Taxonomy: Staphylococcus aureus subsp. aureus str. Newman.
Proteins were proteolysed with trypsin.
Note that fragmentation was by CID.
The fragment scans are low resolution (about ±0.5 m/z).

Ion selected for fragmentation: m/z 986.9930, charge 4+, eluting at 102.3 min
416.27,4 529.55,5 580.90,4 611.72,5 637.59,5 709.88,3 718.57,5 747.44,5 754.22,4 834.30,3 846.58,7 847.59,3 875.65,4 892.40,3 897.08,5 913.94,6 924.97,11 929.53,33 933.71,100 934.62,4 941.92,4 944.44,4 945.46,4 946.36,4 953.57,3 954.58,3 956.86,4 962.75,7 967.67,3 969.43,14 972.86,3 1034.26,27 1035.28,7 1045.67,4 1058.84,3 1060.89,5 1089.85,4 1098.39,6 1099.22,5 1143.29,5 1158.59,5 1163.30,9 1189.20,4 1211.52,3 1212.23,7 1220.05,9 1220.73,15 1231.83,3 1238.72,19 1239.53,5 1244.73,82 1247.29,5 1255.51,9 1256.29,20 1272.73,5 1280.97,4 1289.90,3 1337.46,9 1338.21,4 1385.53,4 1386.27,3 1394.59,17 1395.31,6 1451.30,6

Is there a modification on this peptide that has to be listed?
Yes. Modification(s): a heavy SILAC label on R5, a heavy SILAC label on K23 and a heavy SILAC label on K34.

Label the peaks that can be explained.
747.44 -> y6+; 846.58 -> y7+; 1163.30 -> y20++; 1220.05 -> y21++; 1255.51 -> y22++; 1337.46 -> y23++; 1394.59 -> y24++; 1045.67 -> b9+; 1158.59 -> b10+; 1272.73 -> b11+; 1189.20 -> b20++; 929.53 -> b8-NH3+; 969.43 -> y17-NH3++ or y17-H2O++; 1034.26 -> y18++ or b27+++; 1238.72 -> y32-H2O+++ or y32-NH3+++; 1244.73 -> y32+++ or a11+; 847.59 -> y7+ isotope

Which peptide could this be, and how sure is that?
LTPPR(+10)QENVLNYANEQLEEQNSK(+8)GDNVVDINSYK(+8), secure, 99%

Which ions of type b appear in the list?
b9, b10, b11 and b20.

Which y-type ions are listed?
y6, y7, y20, y21, y22, y23 and y24.